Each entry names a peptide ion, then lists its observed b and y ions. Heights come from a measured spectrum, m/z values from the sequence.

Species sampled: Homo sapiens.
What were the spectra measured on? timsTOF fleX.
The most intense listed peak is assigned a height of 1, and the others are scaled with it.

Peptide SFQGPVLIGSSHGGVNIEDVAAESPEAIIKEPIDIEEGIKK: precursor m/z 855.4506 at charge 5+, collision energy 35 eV
363.166 | 0.60 (b3+);
420.188 | 0.54 (b4+);
616.309 | 0.48 (b6+);
662.836 | 0.61 (b14++);
712.370 | 0.73 (b15++);
729.393 | 0.58 (b7+);
769.392 | 1.00 (b16++);
812.980 | 0.93 (y14++);
816.483 | 0.76 (y7+);
825.934 | 0.62 (b17++);
842.477 | 0.62 (b8+);
848.498 | 0.54 (y15++);
899.499 | 0.41 (b9+);
931.509 | 0.57 (y8+);
947.968 | 0.63 (b19++);
961.546 | 0.95 (y17++);
986.531 | 0.11 (b10+);
997.503 | 0.35 (b20++);
1005.062 | 0.89 (y18++);
1033.021 | 0.71 (b21++);
1069.583 | 0.51 (y19++);
1105.102 | 0.76 (y20++);
1140.620 | 0.75 (y21++);
1141.646 | 0.46 (y10+);
1176.577 | 0.69 (b24++);
1190.155 | 0.60 (y22++);
1270.689 | 0.19 (y11+);
1312.189 | 0.51 (y24++);
1324.664 | 0.41 (b14+);
1511.868 | 0.26 (y13+)

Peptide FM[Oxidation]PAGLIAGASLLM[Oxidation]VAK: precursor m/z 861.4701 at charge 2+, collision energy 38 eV
295.111 | 0.32 (b2+);
392.164 | 0.26 (b3+);
463.201 | 0.65 (b4+);
464.254 | 0.38 (y4+);
520.222 | 0.14 (b5+);
577.338 | 0.36 (y5+);
633.307 | 0.58 (b6+);
690.422 | 0.47 (y6+);
746.391 | 1.00 (b7+);
777.454 | 0.33 (y7+);
817.428 | 0.15 (b8+);
848.491 | 0.14 (y8+);
874.449 | 0.19 (b9+);
905.512 | 0.23 (y9+);
945.486 | 0.41 (b10+);
976.550 | 0.43 (y10+);
1032.518 | 0.14 (b11+);
1089.634 | 0.13 (y11+);
1202.718 | 0.17 (y12+);
1259.739 | 0.34 (y13+);
1330.776 | 0.25 (y14+);
1427.829 | 0.24 (y15+)

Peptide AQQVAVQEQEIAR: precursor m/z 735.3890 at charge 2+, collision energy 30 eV
328.162 | 0.87 (b3+);
427.230 | 1.00 (b4+);
488.283 | 0.49 (y4+);
498.267 | 0.55 (b5+);
597.336 | 0.65 (b6+);
616.341 | 0.87 (y5+);
725.394 | 0.46 (b7+);
745.384 | 0.72 (y6+);
854.437 | 0.36 (b8+);
873.442 | 0.43 (y7+);
972.511 | 0.53 (y8+);
982.495 | 0.10 (b9+);
1043.548 | 0.46 (y9+);
1111.538 | 0.37 (b10+);
1142.616 | 0.35 (y10+);
1224.622 | 0.35 (b11+);
1270.675 | 0.40 (y11+)

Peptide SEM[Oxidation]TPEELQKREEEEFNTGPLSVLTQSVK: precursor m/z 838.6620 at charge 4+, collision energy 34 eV
431.256 | 0.58 (y8++);
461.272 | 0.43 (y4+);
536.324 | 1.00 (y10++);
562.320 | 0.53 (y5+);
564.835 | 0.66 (y11++);
675.404 | 0.94 (y6+);
774.472 | 0.50 (y7+);
861.504 | 0.90 (y8+);
974.588 | 0.42 (y9+);
1004.944 | 0.64 (b16++);
1061.446 | 0.41 (b9+);
1061.965 | 0.53 (b17++);
1071.641 | 0.73 (y10+);
1112.489 | 0.33 (b18++);
1128.662 | 0.48 (y11+);
1141.000 | 0.47 (b19++);
1289.584 | 0.31 (b22++);
1339.119 | 0.55 (b23++)

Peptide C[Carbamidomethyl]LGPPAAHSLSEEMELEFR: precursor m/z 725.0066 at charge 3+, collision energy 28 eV
331.143 | 0.41 (b3+);
446.211 | 0.41 (b9++);
564.314 | 0.22 (y4+);
610.790 | 0.60 (b12++);
675.311 | 0.59 (b13++);
693.357 | 0.62 (y5+);
789.367 | 0.18 (y13++);
824.397 | 0.54 (y6+);
861.895 | 0.46 (b16++);
873.412 | 0.79 (y15++);
921.938 | 0.59 (y16++);
926.416 | 0.83 (b17++);
950.449 | 1.00 (y17++);
953.440 | 0.79 (y7+);
1006.991 | 0.44 (y18++);
1082.482 | 0.09 (y8+)

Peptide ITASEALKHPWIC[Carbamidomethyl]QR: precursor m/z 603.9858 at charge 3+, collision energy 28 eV
430.216 | 0.38 (y6++);
463.208 | 0.19 (y3+);
476.267 | 0.10 (b9++);
498.745 | 0.32 (y7++);
502.251 | 0.04 (b5+);
562.793 | 0.50 (y8++);
576.292 | 0.43 (y4+);
619.335 | 0.23 (y9++);
654.853 | 0.55 (y10++);
719.375 | 0.12 (y11++);
762.372 | 0.22 (y5+);
762.891 | 0.45 (y12++);
798.409 | 1.00 (y13++);
848.933 | 0.33 (y14++);
859.424 | 0.49 (y6+);
951.526 | 0.23 (b9+);
996.483 | 0.25 (y7+);
1124.578 | 0.24 (y8+)

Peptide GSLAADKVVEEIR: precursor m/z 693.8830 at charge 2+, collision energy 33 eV
258.145 | 0.83 (b3+);
417.246 | 0.46 (y3+);
546.288 | 0.51 (y4+);
643.341 | 0.88 (b7+);
645.357 | 0.60 (y5+);
742.409 | 0.77 (b8+);
744.425 | 1.00 (y6+);
872.520 | 0.85 (y7+);
970.520 | 0.11 (b10+);
987.547 | 0.11 (y8+);
1058.584 | 0.27 (y9+);
1099.563 | 0.11 (b11+);
1129.621 | 0.38 (y10+)

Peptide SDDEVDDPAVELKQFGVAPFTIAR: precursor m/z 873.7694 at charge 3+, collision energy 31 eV
318.093 | 0.67 (b3+);
447.136 | 0.33 (b4+);
460.288 | 0.73 (y4+);
546.204 | 0.43 (b5+);
607.356 | 0.36 (y5+);
661.231 | 0.69 (b6+);
667.883 | 0.96 (y12++);
704.409 | 0.57 (y6+);
724.425 | 0.53 (y13++);
771.352 | 0.24 (b14++);
775.446 | 0.34 (y7+);
776.258 | 0.50 (b7+);
788.946 | 0.51 (y14++);
838.480 | 0.69 (y15++);
844.886 | 0.80 (b15++);
873.397 | 0.56 (b16++);
873.999 | 0.16 (y16++);
874.515 | 0.47 (y8+);
922.525 | 0.56 (y17++);
922.931 | 0.39 (b17++);
931.536 | 0.43 (y9+);
944.348 | 0.30 (b9+);
958.450 | 0.50 (b18++);
980.039 | 0.83 (y18++);
1037.552 | 1.00 (y19++);
1043.416 | 0.44 (b10+);
1087.086 | 0.19 (y20++);
1447.842 | 0.20 (y13+)

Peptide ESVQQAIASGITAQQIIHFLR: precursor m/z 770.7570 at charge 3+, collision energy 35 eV
435.271 | 0.47 (y3+);
444.209 | 0.35 (b4+);
527.811 | 0.71 (y8++);
563.330 | 0.07 (y9++);
572.267 | 0.29 (b5+);
572.330 | 0.23 (y4+);
613.854 | 0.73 (y10++);
643.305 | 0.28 (b6+);
670.396 | 0.62 (y11++);
685.414 | 0.44 (y5+);
698.907 | 0.37 (y12++);
742.423 | 0.45 (y13++);
756.389 | 0.31 (b7+);
777.941 | 0.90 (y14++);
798.498 | 0.41 (y6+);
827.426 | 0.31 (b8+);
834.483 | 0.39 (y15++);
870.002 | 1.00 (y16++);
914.458 | 0.08 (b9+);
934.031 | 0.58 (y17++);
971.479 | 0.17 (b10+);
998.060 | 0.37 (y18++);
1047.595 | 0.26 (y19++);
1054.616 | 0.16 (y8+);
1125.653 | 0.14 (y9+);
1226.700 | 0.17 (y10+)

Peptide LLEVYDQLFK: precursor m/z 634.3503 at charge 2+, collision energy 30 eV
227.175 | 1.00 (b2+);
294.181 | 0.37 (y2+);
356.218 | 0.59 (b3+);
407.265 | 0.09 (y3+);
455.286 | 0.32 (b4+);
650.351 | 0.61 (y5+);
813.414 | 0.88 (y6+);
912.483 | 0.81 (y7+);
1041.525 | 0.66 (y8+);
1154.609 | 0.46 (y9+)

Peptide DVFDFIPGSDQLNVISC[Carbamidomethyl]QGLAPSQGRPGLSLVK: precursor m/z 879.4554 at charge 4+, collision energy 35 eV
477.198 | 0.05 (b4+);
527.822 | 0.05 (y10++);
619.864 | 0.79 (y12++);
624.266 | 0.71 (b5+);
655.383 | 0.10 (y13++);
711.925 | 0.19 (y14++);
713.456 | 0.24 (y7+);
737.350 | 1.00 (b6+);
740.436 | 0.37 (y15++);
804.465 | 0.19 (y16++);
834.403 | 0.20 (b7+);
884.480 | 0.54 (y17++);
927.996 | 0.26 (y18++);
978.457 | 0.19 (b9+);
984.538 | 0.06 (y19++);
1034.073 | 0.42 (y20++);
1091.094 | 0.32 (y21++);
1221.542 | 0.30 (b11+);
1238.722 | 0.17 (y12+);
1309.759 | 0.27 (y13+);
1389.732 | 0.33 (y27++);
1547.738 | 0.20 (b14+)

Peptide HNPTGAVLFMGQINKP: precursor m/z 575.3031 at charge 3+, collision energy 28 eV
471.293 | 0.29 (y4+);
507.231 | 0.83 (b5+);
578.268 | 0.49 (b6+);
599.351 | 0.29 (y5+);
656.373 | 0.64 (y6+);
677.337 | 1.00 (b7+);
683.850 | 0.94 (b13++);
787.413 | 0.66 (y7+);
790.421 | 0.14 (b8+);
934.482 | 0.33 (y8+);
937.489 | 0.10 (b9+);
1253.609 | 0.48 (b12+);
1366.694 | 0.37 (b13+)

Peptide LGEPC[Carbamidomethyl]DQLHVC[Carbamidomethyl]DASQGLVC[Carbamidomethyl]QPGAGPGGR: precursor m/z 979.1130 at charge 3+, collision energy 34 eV
571.295 | 0.73 (y7+);
575.271 | 1.00 (b10++);
613.309 | 0.78 (y13++);
668.347 | 0.80 (y8+);
677.338 | 0.35 (y14++);
796.406 | 0.52 (y9+);
855.864 | 0.55 (b15++);
884.375 | 0.13 (b16++);
913.408 | 0.51 (b8+);
940.917 | 0.41 (b17++);
990.451 | 0.62 (b18++);
1011.965 | 0.89 (y20++);
1055.505 | 0.65 (y11+);
1134.496 | 0.29 (b20++);
1225.611 | 0.35 (y13+);
1270.065 | 0.38 (y24++);
1318.592 | 0.38 (y25++)